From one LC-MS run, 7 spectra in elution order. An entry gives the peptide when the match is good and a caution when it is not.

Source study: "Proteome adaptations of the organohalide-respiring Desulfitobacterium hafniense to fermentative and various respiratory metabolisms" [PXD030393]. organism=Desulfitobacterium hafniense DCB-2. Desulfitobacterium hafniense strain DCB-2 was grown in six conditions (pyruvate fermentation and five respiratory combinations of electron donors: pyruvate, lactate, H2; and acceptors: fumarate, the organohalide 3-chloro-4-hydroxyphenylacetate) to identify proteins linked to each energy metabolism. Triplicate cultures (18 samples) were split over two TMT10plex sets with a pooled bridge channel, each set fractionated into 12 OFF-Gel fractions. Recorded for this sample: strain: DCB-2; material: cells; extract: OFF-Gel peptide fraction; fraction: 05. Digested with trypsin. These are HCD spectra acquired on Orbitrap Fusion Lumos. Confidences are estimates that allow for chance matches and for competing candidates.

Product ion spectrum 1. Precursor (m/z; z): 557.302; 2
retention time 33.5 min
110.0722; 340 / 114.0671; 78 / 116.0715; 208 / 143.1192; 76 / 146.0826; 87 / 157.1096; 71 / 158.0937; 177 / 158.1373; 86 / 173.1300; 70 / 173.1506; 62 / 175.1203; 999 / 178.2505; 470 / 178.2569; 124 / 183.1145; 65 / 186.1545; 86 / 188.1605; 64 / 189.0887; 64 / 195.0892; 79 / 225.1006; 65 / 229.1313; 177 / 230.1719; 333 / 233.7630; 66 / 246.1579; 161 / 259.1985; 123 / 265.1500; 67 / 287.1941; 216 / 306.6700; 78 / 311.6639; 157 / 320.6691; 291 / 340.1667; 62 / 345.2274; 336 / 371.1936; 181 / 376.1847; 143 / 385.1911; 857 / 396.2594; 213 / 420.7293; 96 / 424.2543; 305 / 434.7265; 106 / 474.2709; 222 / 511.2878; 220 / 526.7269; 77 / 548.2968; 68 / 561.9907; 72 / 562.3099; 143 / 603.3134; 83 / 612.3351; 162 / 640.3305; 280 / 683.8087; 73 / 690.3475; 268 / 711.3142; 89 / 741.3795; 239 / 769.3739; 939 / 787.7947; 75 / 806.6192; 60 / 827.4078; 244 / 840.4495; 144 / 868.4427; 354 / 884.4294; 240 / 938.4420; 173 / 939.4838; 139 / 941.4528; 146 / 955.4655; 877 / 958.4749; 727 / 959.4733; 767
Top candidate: (tmt)-GHSEEVAR
Confidence in the match: 0.99
Could also be: n/a
Monoisotopic mass: 1112.5777 Da
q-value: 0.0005
Precursor neutral mass: 1112.589 Da
Ion assignments:
ion	m/z
immonium H	110.0722
y1-H2O	157.1096
y1-NH3	158.0937
y1	175.1203
int HS	225.1006
y2-NH3	229.1313
intact tag	230.1719
y2	246.1579
a1	259.1985
b1	287.1941
b4-H2O 2+	311.6639
b4 2+	320.6691
y3	345.2274
b5-H2O 2+	376.1847
b5 2+	385.1911
a2	396.2594
b2	424.2543
b6 2+	434.7265
y4	474.2709
b3	511.2878
parent-H2O 2+	548.2968
y5	603.3134
a4	612.3351
b4	640.3305
y6	690.3475
a5	741.3795
b5	769.3739
y7	827.4078
a6	840.4495
b6	868.4427
b7	939.4838

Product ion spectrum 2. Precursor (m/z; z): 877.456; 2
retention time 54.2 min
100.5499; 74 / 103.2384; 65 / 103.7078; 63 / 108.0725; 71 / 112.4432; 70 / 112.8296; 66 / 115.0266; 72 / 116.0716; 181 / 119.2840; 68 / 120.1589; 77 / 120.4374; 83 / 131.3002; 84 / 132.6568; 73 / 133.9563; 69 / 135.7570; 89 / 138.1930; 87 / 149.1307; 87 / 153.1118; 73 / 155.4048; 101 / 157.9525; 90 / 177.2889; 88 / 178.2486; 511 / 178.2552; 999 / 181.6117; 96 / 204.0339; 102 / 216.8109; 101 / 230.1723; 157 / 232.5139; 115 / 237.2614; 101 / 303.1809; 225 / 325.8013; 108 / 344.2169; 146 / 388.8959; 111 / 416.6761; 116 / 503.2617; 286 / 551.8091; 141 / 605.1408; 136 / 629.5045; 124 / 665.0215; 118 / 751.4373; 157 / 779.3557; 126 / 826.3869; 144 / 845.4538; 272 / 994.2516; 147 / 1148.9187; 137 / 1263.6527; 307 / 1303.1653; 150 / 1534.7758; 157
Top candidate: (tmt)-GGM(ox)PQVLHADAEQR
Confidence in the match: 0.90
Could also be: n/a
Monoisotopic mass: 1752.8780 Da
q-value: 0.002
Precursor neutral mass: 1752.897 Da
Ion assignments:
ion	m/z
intact tag	230.1723
y2	303.1809
b2	344.2169
y4	503.2617
b6-CH4SO	751.4373
y7	826.3869
parent-CH4SO 2+	845.4538
y11	1263.6527

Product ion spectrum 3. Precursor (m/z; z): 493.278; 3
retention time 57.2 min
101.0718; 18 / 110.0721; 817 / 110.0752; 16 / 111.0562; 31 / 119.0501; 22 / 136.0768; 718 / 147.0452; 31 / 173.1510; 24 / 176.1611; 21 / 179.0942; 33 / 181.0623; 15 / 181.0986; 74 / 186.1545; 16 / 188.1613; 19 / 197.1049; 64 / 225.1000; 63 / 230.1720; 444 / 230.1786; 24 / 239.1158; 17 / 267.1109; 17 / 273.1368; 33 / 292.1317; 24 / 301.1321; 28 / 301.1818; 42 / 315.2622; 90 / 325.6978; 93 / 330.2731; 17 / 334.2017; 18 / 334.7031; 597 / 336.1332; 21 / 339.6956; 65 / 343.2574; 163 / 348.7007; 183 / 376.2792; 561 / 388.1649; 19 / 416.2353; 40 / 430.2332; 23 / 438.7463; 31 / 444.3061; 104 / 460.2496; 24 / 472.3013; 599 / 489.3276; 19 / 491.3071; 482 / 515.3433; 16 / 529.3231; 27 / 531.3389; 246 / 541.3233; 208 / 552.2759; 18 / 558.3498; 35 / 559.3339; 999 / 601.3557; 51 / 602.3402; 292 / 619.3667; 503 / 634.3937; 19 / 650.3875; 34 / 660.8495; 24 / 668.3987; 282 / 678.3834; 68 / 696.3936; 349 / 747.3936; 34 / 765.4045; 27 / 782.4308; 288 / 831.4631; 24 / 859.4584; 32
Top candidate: (tmt)-LESHYQDK(tmt)
Confidence in the match: 0.99
Could also be: n/a
Monoisotopic mass: 1476.7978 Da
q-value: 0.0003
Precursor neutral mass: 1476.812 Da
Ion assignments:
ion	m/z
immonium Q	101.0718
immonium H	110.0721
immonium Y	136.0768
int SH-CO	197.1049
int SH	225.1000
intact tag	230.1720
int HY-CO	273.1368
int YQ	292.1317
int HY	301.1321
y3-H2O 2+	301.1818
a1	315.2622
b4-H2O 2+	339.6956
b1	343.2574
b4 2+	348.7007
y1	376.2792
int SHY	388.1649
b5 2+	430.2332
a2	444.3061
y5 2+	460.2496
b2	472.3013
y2	491.3071
a3	531.3389
b3-H2O	541.3233
b3	559.3339
y3-H2O	601.3557
y3-NH3	602.3402
y3	619.3667
a4	668.3987
b4-H2O	678.3834
b4	696.3936
y4-NH3	765.4045
y4	782.4308
a5	831.4631
b5	859.4584

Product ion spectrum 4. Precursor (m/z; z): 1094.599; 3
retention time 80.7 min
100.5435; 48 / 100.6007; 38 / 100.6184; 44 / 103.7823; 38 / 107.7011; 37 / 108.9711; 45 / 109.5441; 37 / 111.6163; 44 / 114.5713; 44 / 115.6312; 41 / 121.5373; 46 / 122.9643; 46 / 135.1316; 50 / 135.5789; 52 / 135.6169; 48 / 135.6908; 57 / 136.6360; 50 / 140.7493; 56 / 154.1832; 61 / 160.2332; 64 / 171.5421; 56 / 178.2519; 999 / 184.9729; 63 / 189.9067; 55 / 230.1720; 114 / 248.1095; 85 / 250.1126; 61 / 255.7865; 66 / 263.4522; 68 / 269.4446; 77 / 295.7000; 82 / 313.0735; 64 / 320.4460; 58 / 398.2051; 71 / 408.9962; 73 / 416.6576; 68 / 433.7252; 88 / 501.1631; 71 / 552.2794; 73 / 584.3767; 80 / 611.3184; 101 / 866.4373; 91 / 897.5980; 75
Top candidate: (tmt)-NEGHQAIQNIFISTADNEK(tmt)EHAK(tmt)
Confidence in the match: 0.60
Could also be: another sequence or form (prob. 0.40)
Precursor neutral mass: 3280.775 Da
Ion assignments:
ion	m/z
intact tag	230.1720
b5 2+	398.2051
b6 2+	433.7252
y3	584.3767
b9 2+	611.3184
b6	866.4373

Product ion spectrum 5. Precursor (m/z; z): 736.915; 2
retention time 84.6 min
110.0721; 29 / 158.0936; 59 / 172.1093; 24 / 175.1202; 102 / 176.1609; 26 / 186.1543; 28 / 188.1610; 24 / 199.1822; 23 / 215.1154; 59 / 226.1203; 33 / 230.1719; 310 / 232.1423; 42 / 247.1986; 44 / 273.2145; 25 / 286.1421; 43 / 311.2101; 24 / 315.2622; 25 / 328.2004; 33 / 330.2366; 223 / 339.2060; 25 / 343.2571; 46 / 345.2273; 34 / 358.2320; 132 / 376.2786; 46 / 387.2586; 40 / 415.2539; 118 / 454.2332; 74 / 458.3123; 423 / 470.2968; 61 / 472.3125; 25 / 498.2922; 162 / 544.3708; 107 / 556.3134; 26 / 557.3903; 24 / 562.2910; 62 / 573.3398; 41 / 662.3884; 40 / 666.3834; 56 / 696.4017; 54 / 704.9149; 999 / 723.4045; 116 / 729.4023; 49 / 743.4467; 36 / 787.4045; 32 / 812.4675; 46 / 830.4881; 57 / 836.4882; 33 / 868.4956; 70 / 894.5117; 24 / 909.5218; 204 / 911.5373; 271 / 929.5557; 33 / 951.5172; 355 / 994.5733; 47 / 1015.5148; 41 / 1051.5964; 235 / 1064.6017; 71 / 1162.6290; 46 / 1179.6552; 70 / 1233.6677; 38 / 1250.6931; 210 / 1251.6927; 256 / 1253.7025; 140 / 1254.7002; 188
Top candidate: (tmt)-QGM(ox)PAGIDLLGR
Confidence in the match: 0.99
Could also be: n/a
Monoisotopic mass: 1471.8020 Da
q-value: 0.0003
Precursor neutral mass: 1471.815 Da
Ion assignments:
ion	m/z
y1-NH3	158.0936
y1	175.1202
y2-NH3	215.1154
int PAG	226.1203
intact tag	230.1719
y2	232.1423
int GID	286.1421
y3-NH3	328.2004
a1	330.2366
int PAGI	339.2060
y3	345.2273
b1	358.2320
a2	387.2586
b2	415.2539
int PAGID	454.2332
y4	458.3123
b3-CH4SO	498.2922
y5-NH3	556.3134
b3	562.2910
y5	573.3398
b5-CH4SO	666.3834
parent-CH4SO 2+	704.9149
b6-CH4SO	723.4045
y7	743.4467
b6	787.4045
b7-CH4SO	836.4882
y9-NH3	894.5117
y9	911.5373
b8-CH4SO	951.5172
y10-CH4SO	994.5733
b8	1015.5148
y11-CH4SO	1051.5964
b9-CH4SO	1064.6017

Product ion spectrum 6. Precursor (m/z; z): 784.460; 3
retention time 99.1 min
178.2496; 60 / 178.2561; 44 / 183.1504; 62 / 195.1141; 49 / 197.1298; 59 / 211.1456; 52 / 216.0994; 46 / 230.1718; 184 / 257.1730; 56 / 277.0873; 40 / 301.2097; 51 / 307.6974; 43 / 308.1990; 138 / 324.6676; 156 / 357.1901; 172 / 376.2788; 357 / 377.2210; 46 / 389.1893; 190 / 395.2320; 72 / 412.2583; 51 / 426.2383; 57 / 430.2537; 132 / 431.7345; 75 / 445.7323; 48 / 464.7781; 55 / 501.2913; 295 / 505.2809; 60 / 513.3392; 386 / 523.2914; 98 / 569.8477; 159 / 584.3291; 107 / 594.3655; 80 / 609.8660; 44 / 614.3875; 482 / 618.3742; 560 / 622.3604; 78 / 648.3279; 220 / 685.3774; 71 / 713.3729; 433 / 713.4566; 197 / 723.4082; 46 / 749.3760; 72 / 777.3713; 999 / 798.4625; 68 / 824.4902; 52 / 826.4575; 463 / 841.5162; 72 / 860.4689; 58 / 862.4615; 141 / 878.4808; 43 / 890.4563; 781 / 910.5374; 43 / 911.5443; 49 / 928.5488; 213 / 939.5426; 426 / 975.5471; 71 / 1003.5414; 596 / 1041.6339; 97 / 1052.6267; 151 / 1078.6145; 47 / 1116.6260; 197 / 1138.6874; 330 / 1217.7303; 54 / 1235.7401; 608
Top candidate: (tmt)-AEAM(ox)EIIIPPLSQVTHK(tmt)
Confidence in the match: 0.99
Could also be: n/a
Monoisotopic mass: 2350.3336 Da
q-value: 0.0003
Precursor neutral mass: 2350.358 Da
Ion assignments:
ion	m/z
int IP-CO	183.1504
int PP	195.1141
int IP	211.1456
int SQ	216.0994
intact tag	230.1718
y2 2+	257.1730
int M(ox)E	277.0873
b1	301.2097
y3 2+	307.6974
int IPP	308.1990
y1	376.2788
int PPLS	395.2320
y5-H2O 2+	412.2583
int PLSQ	426.2383
b2	430.2537
y6 2+	464.7781
b3	501.2913
y2	513.3392
int PPLSQ	523.2914
y8 2+	569.8477
b4-CH4SO	584.3291
y9-NH3 2+	609.8660
y3	614.3875
y9 2+	618.3742
int PPLSQV	622.3604
b4	648.3279
b5-CH4SO	713.3729
y4	713.4566
a5	749.3760
b5	777.3713
y5-NH3	824.4902
b6-CH4SO	826.4575
y5	841.5162
a6	862.4615
b6	890.4563
y6-H2O	910.5374
y6-H2O isotope	911.5443
y6	928.5488
b7-CH4SO	939.5426
a7	975.5471
b7	1003.5414
y7	1041.6339
b8-CH4SO	1052.6267
b8	1116.6260
y8	1138.6874
y9-H2O	1217.7303
y9	1235.7401

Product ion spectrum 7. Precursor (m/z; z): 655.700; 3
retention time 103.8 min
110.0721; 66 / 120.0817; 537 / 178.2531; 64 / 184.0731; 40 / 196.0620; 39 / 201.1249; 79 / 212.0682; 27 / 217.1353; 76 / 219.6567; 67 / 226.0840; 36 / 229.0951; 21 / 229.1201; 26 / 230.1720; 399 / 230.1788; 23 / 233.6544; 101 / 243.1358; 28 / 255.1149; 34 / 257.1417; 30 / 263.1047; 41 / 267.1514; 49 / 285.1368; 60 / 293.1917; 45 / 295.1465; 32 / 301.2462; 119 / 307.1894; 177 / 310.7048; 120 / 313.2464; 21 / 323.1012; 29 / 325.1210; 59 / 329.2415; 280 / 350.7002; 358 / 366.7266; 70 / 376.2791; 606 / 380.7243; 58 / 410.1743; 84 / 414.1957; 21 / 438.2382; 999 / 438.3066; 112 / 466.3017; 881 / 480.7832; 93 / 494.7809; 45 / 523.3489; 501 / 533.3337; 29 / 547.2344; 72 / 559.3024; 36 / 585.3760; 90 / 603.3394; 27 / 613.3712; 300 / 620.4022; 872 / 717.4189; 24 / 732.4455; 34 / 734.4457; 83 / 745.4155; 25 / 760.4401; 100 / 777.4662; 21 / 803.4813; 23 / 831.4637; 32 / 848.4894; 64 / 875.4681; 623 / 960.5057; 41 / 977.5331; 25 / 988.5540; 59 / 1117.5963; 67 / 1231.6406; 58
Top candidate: (tmt)-VHFFDIENNPFK(tmt)
Confidence in the match: 0.99
Could also be: n/a
Monoisotopic mass: 1964.0562 Da
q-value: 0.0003
Precursor neutral mass: 1964.078 Da
Ion assignments:
ion	m/z
immonium H	110.0721
immonium F	120.0817
int DI-CO	201.1249
int NN	229.0951
int DI	229.1201
intact tag	230.1720
b2 2+	233.6544
int IE	243.1358
int HF-CO	257.1417
int FD	263.1047
int FF-CO	267.1514
int HF	285.1368
int FF	295.1465
a1	301.2462
b3 2+	307.1894
y3 2+	310.7048
b1	329.2415
y1	376.2791
b4 2+	380.7243
int FFD	410.1743
b5 2+	438.2382
a2	438.3066
b2	466.3017
b6 2+	494.7809
y2	523.3489
int HFFD	547.2344
b7 2+	559.3024
a3	585.3760
b3	613.3712
y3	620.4022
y4-NH3	717.4189
a4	732.4455
y4	734.4457
b4	760.4401
y5-NH3	831.4637
y5	848.4894
b5	875.4681
y6-NH3	960.5057
y6	977.5331
b6	988.5540
b7	1117.5963
b8	1231.6406